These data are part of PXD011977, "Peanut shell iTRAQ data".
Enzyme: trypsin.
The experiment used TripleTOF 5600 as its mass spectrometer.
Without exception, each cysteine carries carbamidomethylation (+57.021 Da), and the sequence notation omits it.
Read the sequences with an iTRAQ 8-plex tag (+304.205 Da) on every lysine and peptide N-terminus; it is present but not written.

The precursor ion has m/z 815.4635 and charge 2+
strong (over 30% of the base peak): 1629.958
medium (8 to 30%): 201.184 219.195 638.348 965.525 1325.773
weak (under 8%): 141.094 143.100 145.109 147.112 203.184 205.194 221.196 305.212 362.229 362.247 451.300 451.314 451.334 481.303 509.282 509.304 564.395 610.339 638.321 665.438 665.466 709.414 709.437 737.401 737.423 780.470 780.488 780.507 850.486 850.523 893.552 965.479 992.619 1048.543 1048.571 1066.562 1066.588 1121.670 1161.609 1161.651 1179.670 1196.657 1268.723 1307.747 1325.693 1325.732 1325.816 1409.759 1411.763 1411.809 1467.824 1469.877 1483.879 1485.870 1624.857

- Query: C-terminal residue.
  Lysine, i.e. K.

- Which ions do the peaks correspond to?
  451.314	y1
564.395	y2
665.438	y3
780.470	y4
893.552	y5
992.619	y6
1121.670	y7
1268.723	y8
362.229	b1
509.304	b2
638.348	b3
737.423	b4
850.486	b5
965.525	b6
1066.562	b7
1179.670	b8
1048.571	b7-H2O
1161.651	b8-H2O
481.303	a2
610.339	a3
709.414	a4
1629.958	precursor
305.212	cleaved tag

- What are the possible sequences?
  GFEVIDTIK - almost certain, 99%

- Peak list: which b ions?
  b1, b2, b3, b4, b5, b6, b7 and b8.

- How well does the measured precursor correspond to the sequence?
  The mass error is -29.1 ppm, as the calculated m/z is 815.4872.

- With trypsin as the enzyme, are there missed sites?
  Zero missed sites.

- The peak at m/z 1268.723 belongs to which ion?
  Ion y8 is the peak at m/z 1268.723: the last 8 residues (FEVIDTIK), charge 1+.